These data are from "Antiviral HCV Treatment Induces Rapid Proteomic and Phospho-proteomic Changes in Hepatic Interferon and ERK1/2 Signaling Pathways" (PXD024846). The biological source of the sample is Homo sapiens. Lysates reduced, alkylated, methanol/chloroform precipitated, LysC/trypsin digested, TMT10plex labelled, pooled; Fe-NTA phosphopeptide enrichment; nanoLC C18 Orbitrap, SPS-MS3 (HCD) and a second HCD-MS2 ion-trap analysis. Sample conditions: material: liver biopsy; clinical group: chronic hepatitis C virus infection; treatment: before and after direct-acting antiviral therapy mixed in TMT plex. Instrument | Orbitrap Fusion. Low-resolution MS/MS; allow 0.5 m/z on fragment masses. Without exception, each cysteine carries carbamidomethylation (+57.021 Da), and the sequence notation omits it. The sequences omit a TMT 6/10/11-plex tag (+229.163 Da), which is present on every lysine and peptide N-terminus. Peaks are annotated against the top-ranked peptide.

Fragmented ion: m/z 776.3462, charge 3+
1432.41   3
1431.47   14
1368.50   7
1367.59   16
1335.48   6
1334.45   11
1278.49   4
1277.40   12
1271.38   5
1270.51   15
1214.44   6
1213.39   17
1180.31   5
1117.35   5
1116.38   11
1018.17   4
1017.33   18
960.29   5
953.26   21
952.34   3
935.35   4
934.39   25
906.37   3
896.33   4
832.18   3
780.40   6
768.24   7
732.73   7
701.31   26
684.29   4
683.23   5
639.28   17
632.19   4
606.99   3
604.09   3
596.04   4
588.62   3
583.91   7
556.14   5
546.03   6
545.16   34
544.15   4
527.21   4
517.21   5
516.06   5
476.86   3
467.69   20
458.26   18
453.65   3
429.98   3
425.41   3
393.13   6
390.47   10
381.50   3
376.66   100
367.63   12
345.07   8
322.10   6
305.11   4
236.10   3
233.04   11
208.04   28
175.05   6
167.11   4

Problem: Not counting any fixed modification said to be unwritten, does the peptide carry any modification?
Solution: Reportable modification: yes; phosphorylation on S5 and oxidation on M14.

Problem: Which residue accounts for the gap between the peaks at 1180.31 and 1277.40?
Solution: The residue mass of proline (P) is 97.05, which matches the gap of 97.09.

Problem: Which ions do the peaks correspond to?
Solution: y1 175.05, y2-NH3 305.11, y2 322.10, b1 345.07, y3 393.13, b2 458.26, b3-H2O 527.21, b3 545.16, b3 iso1 546.03, y4 556.14, b4 632.19, y10²⁺ 639.28, b5-H3PO4 701.31, y6 832.18, b6 896.33, b8-H3PO4 952.34, y7 960.29, y8 1017.33, y8 iso1 1018.17, y9 1180.31, y10 1277.40, y10 iso1 1278.49, y11 1334.45, y11 iso1 1335.48, b11 1367.59, b11 iso1 1368.50, y12 1431.47, y12 iso1 1432.41

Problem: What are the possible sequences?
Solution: DLSSS(ph)PPGPYGQEM(ox)YAFR
Certainty: 0.90
Alternative assignments: DLSS(ph)SPPGPYGQEM(ox)YAFR, 0.05
The site of the modification is ambiguous.